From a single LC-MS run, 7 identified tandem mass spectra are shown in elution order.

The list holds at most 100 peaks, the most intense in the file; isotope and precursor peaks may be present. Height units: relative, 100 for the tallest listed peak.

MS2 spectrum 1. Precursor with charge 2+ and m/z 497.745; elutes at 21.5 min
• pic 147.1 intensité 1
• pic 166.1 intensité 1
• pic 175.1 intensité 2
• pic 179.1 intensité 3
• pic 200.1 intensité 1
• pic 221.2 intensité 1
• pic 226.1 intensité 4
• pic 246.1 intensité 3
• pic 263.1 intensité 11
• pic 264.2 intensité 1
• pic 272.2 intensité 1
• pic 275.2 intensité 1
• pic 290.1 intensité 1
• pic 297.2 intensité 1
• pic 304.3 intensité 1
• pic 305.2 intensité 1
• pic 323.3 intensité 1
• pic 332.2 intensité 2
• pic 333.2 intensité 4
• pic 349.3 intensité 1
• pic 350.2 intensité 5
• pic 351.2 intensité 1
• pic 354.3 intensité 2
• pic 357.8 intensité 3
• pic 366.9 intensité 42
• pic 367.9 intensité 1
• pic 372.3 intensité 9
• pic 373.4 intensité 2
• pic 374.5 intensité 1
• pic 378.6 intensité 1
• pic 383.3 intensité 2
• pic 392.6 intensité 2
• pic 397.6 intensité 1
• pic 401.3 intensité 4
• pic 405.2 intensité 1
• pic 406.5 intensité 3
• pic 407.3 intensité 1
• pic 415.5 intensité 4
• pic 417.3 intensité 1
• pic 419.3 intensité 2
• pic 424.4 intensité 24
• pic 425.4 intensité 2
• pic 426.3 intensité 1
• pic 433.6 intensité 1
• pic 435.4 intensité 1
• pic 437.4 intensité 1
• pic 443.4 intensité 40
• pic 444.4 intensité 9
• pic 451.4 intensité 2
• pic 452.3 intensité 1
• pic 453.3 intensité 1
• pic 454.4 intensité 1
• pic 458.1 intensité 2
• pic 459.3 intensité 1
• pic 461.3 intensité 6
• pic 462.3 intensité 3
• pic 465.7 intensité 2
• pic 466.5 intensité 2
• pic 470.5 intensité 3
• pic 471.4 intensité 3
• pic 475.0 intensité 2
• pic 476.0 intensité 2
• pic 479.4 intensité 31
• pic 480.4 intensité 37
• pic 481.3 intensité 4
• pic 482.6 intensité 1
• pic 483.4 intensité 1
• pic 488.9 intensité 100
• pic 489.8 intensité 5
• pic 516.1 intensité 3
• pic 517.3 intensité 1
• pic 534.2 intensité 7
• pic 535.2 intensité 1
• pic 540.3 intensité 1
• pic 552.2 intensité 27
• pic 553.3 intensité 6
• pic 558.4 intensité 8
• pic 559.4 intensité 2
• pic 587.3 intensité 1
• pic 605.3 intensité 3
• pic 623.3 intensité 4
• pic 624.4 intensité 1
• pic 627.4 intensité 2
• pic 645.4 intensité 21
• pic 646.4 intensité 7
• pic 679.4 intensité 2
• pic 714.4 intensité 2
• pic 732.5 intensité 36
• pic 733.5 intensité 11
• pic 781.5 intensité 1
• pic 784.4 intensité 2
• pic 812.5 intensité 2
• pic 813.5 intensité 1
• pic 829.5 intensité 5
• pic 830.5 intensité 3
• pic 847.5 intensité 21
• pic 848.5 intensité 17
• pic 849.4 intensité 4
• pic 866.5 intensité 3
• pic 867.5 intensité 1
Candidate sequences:
* FN[Deamidated]SSDAPKK [99%]
Formula: C43H67N11O16 | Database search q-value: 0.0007
Peak identities: 246.1 b2-NH3, 263.1 b2, 332.2 b3-H2O, 333.2 b3-NH3, 350.2 b3, 351.2 b3 isotope, 366.9 y7 2+, 372.3 y3, 373.4 y3 isotope, 419.3 b4-H2O, 424.4 y8 2+, 443.4 y4, 444.4 y4 isotope, 488.9 prec-H2O 2+, 534.2 b5-H2O, 552.2 b5, 553.3 b5 isotope, 558.4 y5, 559.4 y5 isotope, 605.3 b6-H2O, 623.3 b6, 624.4 b6 isotope, 645.4 y6, 646.4 y6 isotope, 732.5 y7, 733.5 y7 isotope, 829.5 y8-H2O, 847.5 y8, 848.5 b8, 849.4 b8 isotope

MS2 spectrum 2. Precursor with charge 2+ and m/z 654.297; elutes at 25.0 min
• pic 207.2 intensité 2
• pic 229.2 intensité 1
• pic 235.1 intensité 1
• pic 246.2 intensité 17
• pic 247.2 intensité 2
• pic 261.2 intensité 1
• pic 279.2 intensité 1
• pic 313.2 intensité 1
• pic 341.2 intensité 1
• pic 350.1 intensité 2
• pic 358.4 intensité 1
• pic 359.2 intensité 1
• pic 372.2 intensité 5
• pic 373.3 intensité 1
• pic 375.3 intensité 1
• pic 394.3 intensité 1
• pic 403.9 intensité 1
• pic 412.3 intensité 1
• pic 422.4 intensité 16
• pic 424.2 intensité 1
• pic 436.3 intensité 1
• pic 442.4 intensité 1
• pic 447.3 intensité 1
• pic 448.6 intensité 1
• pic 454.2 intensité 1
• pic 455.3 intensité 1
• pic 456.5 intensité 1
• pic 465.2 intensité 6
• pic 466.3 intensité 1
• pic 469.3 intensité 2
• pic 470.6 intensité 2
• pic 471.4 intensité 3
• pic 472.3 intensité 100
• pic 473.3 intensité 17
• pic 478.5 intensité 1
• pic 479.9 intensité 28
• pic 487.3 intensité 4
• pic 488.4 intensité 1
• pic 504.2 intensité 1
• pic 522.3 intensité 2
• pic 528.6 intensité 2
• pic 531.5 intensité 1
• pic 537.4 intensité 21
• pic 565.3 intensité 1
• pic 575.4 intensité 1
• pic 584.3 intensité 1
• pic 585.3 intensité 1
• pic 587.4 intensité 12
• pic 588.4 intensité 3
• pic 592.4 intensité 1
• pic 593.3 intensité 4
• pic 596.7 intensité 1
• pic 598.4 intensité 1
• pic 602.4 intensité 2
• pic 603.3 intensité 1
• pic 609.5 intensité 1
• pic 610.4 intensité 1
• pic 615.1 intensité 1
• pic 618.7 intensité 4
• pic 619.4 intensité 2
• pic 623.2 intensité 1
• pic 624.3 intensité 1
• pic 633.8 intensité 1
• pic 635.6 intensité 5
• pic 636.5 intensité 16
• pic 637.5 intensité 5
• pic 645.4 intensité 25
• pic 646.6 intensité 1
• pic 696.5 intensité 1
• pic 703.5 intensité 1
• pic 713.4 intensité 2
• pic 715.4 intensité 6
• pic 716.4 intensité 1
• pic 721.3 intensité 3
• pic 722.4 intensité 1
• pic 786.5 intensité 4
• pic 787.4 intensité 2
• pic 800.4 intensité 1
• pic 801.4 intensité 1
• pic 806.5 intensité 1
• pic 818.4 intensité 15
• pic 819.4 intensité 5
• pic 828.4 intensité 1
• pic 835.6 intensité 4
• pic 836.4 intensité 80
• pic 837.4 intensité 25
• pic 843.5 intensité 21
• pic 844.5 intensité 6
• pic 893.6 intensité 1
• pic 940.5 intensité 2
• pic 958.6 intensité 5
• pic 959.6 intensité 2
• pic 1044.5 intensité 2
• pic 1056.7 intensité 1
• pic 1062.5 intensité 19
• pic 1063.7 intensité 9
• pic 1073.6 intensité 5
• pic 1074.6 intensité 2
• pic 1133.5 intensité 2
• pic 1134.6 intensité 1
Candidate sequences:
* AYDN[Deamidated]GAKDPEAR [99%]
Formula: C54H82N16O22 | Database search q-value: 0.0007
Peak identities: 207.2 a2, 246.2 y2, 350.1 b3, 422.4 y8 2+, 465.2 b4, 466.3 b4 isotope, 472.3 y4, 473.3 y4 isotope, 479.9 y9 2+, 537.4 y10 2+, 587.4 y5, 588.4 y5 isotope, 593.3 b6, 645.4 prec-H2O 2+, 715.4 y6, 716.4 y6 isotope, 721.3 b7, 722.4 b7 isotope, 786.5 y7, 787.4 y7 isotope, 818.4 b8-H2O, 836.4 b8, 837.4 b8 isotope, 843.5 y8, 844.5 y8 isotope, 958.6 y9, 959.6 y9 isotope, 1062.5 b10, 1063.7 b10 isotope, 1073.6 y10, 1074.6 y10 isotope, 1133.5 b11, 1134.6 b11 isotope

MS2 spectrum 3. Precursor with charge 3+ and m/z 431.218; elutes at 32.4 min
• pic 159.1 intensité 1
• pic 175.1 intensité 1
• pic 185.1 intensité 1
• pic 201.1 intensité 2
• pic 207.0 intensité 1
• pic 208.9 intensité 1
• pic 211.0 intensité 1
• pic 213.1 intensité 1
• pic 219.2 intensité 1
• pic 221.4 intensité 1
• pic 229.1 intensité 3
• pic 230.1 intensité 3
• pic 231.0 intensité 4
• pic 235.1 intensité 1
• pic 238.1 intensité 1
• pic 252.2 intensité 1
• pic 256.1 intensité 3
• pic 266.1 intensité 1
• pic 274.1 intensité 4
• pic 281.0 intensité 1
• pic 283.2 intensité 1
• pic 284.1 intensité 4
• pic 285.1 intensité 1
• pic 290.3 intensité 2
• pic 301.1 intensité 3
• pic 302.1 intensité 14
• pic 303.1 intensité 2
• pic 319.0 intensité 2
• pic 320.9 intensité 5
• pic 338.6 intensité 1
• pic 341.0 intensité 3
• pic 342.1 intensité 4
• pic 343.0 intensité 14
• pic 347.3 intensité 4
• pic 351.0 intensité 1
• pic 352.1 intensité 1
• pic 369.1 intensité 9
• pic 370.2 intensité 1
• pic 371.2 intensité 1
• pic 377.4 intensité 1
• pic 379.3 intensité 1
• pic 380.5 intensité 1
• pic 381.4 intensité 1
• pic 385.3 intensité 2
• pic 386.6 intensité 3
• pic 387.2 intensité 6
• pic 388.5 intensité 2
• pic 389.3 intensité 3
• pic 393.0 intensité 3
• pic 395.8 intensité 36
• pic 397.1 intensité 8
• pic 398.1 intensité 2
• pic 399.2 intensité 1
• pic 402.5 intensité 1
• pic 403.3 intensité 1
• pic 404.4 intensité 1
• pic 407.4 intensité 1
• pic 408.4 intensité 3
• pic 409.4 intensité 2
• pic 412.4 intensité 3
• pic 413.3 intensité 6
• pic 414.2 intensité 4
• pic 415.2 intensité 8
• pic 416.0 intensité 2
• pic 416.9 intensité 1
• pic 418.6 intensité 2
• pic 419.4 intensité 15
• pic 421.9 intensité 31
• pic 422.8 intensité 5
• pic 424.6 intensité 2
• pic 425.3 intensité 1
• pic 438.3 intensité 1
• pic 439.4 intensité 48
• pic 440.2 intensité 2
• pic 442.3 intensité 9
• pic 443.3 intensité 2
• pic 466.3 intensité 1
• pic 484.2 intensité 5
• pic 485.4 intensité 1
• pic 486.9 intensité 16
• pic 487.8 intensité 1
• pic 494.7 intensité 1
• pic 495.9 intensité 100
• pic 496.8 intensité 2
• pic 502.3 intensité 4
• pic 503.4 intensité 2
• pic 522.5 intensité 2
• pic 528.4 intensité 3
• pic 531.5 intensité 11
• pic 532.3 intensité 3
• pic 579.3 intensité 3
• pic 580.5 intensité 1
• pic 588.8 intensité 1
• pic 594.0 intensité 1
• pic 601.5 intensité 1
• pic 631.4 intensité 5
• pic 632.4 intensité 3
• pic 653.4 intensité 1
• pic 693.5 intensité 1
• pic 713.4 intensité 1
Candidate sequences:
* DN[Deamidated]ALSPNHPVAR [95%]
Formula: C54H86N18O19 | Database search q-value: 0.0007
Peak identities: 231.0 b2, 274.1 a3, 284.1 b3-H2O, 302.1 b3, 347.3 y6 2+, 395.8 y7 2+, 397.1 b4-H2O, 398.1 b4-H2O isotope, 415.2 b4, 416.0 b4 isotope, 439.4 y8 2+, 442.3 y4, 443.3 y4 isotope, 484.2 b5-H2O, 485.4 b5-H2O isotope, 486.9 y9-H2O 2+, 495.9 y9 2+, 502.3 b5, 503.4 b5 isotope, 531.5 y10 2+, 579.3 y5, 580.5 y5 isotope

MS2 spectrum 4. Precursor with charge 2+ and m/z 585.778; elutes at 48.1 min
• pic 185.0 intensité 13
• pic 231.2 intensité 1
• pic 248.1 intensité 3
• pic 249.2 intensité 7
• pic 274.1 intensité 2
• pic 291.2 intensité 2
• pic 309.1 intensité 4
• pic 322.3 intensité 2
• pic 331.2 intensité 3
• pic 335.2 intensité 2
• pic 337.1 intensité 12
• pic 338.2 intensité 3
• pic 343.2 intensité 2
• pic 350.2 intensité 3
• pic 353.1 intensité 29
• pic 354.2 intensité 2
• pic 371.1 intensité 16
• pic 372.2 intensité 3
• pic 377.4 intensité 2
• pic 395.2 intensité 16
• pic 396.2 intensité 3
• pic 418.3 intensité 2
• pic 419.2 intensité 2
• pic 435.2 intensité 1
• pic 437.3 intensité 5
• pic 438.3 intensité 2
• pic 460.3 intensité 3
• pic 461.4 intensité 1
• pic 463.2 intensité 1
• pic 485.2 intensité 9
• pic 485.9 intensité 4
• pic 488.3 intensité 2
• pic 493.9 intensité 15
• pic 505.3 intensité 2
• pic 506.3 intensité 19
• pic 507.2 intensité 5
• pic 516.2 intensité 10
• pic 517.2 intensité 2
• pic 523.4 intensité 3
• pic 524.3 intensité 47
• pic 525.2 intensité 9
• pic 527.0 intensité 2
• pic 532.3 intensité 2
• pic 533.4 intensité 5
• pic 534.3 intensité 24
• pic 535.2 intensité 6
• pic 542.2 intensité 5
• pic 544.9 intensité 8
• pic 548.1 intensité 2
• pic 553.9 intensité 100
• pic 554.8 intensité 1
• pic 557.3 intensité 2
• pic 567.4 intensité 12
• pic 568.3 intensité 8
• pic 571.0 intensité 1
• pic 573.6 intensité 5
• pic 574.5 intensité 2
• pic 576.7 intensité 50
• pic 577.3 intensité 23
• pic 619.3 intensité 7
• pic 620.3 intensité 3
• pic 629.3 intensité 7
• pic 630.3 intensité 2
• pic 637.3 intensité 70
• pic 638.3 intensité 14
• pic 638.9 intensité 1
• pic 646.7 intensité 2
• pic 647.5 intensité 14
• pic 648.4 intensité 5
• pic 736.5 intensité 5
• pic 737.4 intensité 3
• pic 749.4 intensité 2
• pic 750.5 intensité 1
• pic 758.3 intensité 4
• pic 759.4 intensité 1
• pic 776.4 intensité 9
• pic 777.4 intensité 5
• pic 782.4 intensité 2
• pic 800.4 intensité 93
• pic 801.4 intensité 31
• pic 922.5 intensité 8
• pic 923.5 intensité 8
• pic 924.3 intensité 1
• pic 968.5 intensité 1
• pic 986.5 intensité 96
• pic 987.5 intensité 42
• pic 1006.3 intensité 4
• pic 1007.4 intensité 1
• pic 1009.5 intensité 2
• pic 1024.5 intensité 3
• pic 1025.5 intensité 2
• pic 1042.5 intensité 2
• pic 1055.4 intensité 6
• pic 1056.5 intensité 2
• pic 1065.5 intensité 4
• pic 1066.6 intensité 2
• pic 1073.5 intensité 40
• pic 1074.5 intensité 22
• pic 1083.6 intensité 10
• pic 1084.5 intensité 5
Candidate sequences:
* PSWYIEM[Oxidation]TK [99%]
Formula: C54H79N11O16S | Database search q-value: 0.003
Peak identities: 185.0 b2, 248.1 y2, 353.1 b3-H2O, 371.1 b3, 372.2 b3 isotope, 395.2 y3, 396.2 y3 isotope, 493.9 y7 2+, 506.3 y4-H2O or a4, 516.2 b4-H2O, 517.2 b4-H2O isotope, 524.3 y4, 525.2 y4 isotope, 534.3 b4, 535.2 b4 isotope, 576.7 prec-H2O 2+, 629.3 b5-H2O, 630.3 b5-H2O isotope, 637.3 y5, 638.3 y5 isotope, 647.5 b5, 648.4 b5 isotope, 758.3 b6-H2O, 759.4 b6-H2O isotope, 776.4 b6, 777.4 b6 isotope, 800.4 y6, 801.4 y6 isotope, 923.5 b7, 924.3 b7 isotope, 986.5 y7, 987.5 y7 isotope, 1024.5 b8, 1025.5 b8 isotope, 1055.4 y8-H2O, 1073.5 y8, 1074.5 y8 isotope

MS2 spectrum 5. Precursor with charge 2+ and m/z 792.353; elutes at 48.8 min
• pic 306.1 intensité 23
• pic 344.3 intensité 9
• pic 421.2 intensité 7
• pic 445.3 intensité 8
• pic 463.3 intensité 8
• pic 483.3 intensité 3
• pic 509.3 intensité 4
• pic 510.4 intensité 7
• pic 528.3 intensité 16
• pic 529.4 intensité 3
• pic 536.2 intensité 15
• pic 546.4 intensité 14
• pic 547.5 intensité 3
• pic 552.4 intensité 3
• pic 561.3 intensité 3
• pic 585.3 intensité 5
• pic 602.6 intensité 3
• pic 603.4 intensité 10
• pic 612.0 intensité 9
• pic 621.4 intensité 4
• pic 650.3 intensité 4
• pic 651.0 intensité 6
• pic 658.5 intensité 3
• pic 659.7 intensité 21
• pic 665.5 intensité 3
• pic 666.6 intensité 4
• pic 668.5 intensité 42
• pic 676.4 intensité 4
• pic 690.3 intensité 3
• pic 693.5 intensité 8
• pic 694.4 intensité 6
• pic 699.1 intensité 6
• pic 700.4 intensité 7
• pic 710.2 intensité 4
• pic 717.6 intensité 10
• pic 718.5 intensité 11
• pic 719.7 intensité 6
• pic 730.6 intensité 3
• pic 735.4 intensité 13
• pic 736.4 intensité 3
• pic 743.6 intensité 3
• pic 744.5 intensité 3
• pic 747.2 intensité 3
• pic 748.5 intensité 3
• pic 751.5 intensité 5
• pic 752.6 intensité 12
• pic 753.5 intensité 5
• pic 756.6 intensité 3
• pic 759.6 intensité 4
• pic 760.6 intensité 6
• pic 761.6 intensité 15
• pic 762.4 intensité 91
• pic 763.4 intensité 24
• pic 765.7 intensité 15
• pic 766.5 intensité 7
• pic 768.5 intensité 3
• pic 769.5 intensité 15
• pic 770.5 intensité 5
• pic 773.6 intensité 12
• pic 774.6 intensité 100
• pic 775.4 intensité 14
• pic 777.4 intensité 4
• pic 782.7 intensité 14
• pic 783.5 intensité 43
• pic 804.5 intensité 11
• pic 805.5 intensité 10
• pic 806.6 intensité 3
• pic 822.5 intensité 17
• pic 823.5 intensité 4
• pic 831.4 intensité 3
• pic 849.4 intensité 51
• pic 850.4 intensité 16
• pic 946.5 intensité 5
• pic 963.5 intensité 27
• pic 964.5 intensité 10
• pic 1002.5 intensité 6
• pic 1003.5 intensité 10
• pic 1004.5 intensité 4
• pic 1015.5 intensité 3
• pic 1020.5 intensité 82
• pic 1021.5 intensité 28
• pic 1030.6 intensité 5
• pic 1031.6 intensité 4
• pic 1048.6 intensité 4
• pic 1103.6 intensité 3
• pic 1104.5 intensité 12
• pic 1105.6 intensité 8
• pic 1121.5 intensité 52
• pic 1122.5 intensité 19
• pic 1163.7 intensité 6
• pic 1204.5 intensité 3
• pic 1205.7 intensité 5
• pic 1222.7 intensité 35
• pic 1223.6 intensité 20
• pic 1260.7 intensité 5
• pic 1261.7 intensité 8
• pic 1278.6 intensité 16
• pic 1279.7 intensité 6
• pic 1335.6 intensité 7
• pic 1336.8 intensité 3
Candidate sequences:
* FTLTTGNSPEN[Deamidated]DMR [99%]
Formula: C65H102N18O26S | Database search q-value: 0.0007
Peak identities: 306.1 y2, 344.3 b3-H2O, 421.2 y3, 445.3 b4-H2O, 463.3 b4, 536.2 y4, 546.4 b5-H2O, 547.5 b5-H2O isotope, 603.4 b6-H2O, 612.0 y11 2+, 621.4 b6, 668.5 y12 2+, 735.4 b7, 736.4 b7 isotope, 762.4 y6, 763.4 y6 isotope, 783.5 prec-H2O 2+, 804.5 b8-H2O, 822.5 b8, 823.5 b8 isotope, 831.4 y7-H2O, 849.4 y7, 850.4 y7 isotope, 946.5 y8-NH3, 963.5 y8, 964.5 y8 isotope, 1002.5 y9-H2O, 1020.5 y9, 1021.5 y9 isotope, 1030.6 b10-H2O, 1048.6 b10, 1104.5 y10-NH3, 1105.6 y10-NH3 isotope, 1121.5 y10, 1122.5 y10 isotope, 1163.7 b11, 1204.5 y11-H2O, 1222.7 y11, 1223.6 y11 isotope, 1260.7 b12-H2O, 1261.7 b12-NH3, 1278.6 b12, 1279.7 b12 isotope, 1335.6 y12, 1336.8 y12 isotope

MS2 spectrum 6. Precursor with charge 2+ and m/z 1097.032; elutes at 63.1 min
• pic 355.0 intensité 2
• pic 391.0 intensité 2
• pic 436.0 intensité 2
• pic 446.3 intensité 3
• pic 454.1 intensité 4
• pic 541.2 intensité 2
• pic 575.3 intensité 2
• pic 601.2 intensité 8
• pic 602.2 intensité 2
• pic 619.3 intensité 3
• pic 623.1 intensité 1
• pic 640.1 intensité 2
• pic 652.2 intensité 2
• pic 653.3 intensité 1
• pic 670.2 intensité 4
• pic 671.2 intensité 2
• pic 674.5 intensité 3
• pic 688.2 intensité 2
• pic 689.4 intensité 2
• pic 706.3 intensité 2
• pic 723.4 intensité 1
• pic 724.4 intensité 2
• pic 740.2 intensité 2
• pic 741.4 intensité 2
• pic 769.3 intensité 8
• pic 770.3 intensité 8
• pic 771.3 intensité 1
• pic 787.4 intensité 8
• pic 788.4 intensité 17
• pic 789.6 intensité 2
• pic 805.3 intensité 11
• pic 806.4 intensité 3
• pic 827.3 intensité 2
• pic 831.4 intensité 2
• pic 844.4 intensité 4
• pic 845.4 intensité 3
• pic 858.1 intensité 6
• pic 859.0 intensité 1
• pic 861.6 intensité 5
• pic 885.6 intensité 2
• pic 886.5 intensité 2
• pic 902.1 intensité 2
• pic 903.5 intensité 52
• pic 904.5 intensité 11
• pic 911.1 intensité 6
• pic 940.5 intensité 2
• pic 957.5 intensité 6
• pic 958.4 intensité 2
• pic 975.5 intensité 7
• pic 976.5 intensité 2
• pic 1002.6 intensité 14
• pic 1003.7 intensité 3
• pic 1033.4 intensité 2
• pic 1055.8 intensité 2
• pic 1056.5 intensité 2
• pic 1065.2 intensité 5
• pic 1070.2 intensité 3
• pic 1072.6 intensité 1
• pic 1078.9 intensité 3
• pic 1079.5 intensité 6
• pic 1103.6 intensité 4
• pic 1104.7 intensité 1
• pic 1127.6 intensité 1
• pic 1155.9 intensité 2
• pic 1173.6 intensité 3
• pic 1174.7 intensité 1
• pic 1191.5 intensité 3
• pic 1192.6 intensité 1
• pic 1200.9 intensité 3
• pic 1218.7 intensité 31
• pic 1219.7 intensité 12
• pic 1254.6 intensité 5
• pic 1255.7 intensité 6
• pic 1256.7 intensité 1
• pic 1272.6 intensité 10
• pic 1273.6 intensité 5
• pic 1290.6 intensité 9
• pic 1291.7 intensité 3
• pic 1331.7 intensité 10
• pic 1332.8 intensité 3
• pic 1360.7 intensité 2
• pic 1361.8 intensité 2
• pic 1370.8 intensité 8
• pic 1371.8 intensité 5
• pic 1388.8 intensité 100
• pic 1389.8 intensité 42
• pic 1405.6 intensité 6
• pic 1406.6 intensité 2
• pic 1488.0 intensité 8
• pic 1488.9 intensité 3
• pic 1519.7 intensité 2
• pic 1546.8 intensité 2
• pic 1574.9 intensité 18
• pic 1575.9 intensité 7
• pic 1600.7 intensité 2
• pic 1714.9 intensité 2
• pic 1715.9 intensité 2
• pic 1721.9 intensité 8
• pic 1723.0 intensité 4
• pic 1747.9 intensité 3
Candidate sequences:
* ENEVM[Oxidation]SVGLDTVN[Deamidated]NVESLVK [90%]
* ENEVM[Oxidation]SVGLDTVNN[Deamidated]VESLVK [10%]
The peaks do not settle the modification site.
Formula: C91H153N23O37S | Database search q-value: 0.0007
Peak identities (top candidate): 446.3 y4, 454.1 b4-H2O, 575.3 y5, 601.2 b5-H2O, 619.3 b5, 674.5 y6, 688.2 b6-H2O, 787.4 b7-H2O, 788.4 y7 or b7-NH3, 805.3 b7, 806.4 b7 isotope, 844.4 b8-H2O, 861.6 y16 2+, 903.5 y8, 904.5 y8 isotope, 911.1 y17 2+, 957.5 b9-H2O, 975.5 b9, 976.5 b9 isotope, 1002.6 y9, 1003.7 y9 isotope, 1103.6 y10, 1104.7 y10 isotope, 1173.6 b11-H2O, 1174.7 b11-H2O isotope, 1191.5 b11, 1192.6 b11 isotope, 1218.7 y11, 1219.7 y11 isotope, 1272.6 b12-H2O, 1290.6 b12, 1291.7 b12 isotope, 1331.7 y12, 1332.8 y12 isotope, 1370.8 y13-H2O, 1388.8 y13, 1389.8 y13 isotope, 1405.6 b13, 1406.6 b13 isotope, 1488.0 y14, 1488.9 y14 isotope, 1519.7 b14, 1574.9 y15, 1575.9 y15 isotope, 1721.9 y16, 1723.0 y16 isotope, 1747.9 b16

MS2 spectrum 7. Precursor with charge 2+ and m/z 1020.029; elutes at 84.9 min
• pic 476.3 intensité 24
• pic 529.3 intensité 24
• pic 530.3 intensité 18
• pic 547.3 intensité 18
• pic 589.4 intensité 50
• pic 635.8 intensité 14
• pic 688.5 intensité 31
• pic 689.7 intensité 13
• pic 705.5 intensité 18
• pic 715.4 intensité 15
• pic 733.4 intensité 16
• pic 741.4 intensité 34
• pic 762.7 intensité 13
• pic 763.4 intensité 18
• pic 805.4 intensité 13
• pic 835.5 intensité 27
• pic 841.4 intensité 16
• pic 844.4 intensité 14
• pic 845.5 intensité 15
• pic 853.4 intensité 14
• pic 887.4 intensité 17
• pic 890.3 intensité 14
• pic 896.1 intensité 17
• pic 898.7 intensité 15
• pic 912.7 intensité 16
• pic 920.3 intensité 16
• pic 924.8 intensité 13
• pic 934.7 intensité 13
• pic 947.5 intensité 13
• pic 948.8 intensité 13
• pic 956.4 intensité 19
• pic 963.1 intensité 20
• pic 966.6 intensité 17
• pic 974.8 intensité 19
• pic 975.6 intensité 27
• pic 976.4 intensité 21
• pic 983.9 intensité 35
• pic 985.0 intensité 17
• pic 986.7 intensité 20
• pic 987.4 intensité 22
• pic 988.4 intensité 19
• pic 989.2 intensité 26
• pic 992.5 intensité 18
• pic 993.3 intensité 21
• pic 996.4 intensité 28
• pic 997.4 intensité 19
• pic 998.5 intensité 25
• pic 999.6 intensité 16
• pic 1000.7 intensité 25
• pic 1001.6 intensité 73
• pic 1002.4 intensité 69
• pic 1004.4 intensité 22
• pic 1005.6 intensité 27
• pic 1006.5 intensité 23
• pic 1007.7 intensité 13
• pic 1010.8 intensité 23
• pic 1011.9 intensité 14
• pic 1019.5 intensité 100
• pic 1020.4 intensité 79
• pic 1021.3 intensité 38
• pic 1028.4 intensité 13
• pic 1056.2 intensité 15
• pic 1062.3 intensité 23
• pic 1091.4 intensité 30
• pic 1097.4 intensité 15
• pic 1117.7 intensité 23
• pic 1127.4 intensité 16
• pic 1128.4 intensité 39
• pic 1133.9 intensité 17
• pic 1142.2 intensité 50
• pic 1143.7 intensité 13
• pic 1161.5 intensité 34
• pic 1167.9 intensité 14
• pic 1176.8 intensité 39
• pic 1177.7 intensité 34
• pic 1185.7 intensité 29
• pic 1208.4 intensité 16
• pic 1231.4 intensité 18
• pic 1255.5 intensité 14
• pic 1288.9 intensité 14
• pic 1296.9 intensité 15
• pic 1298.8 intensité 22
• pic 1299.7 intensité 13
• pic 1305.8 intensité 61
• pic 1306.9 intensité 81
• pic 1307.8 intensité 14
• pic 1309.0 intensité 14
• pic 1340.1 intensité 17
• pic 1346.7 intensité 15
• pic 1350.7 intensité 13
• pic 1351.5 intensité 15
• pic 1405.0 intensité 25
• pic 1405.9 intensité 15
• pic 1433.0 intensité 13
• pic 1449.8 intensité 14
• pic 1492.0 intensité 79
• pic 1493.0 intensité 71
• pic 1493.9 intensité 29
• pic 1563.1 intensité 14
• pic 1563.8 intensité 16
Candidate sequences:
* EGFNVSVENNLFVILDTK at M+1 [99%]
Formula: C92H144N22O30 | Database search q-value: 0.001
Peak identities: 476.3 y4, 529.3 b5-H2O, 547.3 b5, 589.4 y5, 688.5 y6, 689.7 y6 isotope, 715.4 b7-H2O, 733.4 b7, 835.5 y7, 844.4 b8-H2O, 1010.8 prec-H2O 2+, 1176.8 y10, 1177.7 y10 isotope, 1305.8 y11, 1350.7 b12, 1405.0 y12, 1405.9 y12 isotope, 1449.8 b13, 1492.0 y13, 1493.0 y13 isotope

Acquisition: This sample is of Clostridioides difficile 630 origin. Recorded for this sample: strain: 630Δerm; material: cells; extract: cytosolic protein fraction; medium: brain heart infusion (BHI) complex medium; time: late exponential phase; internal standard: 15N-labelled cells grown on 15N-CDCM. Protease: trypsin. The peptide ions were fragmented by CID; the mass spectrometer was LTQ Orbitrap Velos. Expect fragment mass errors of up to 0.5 m/z.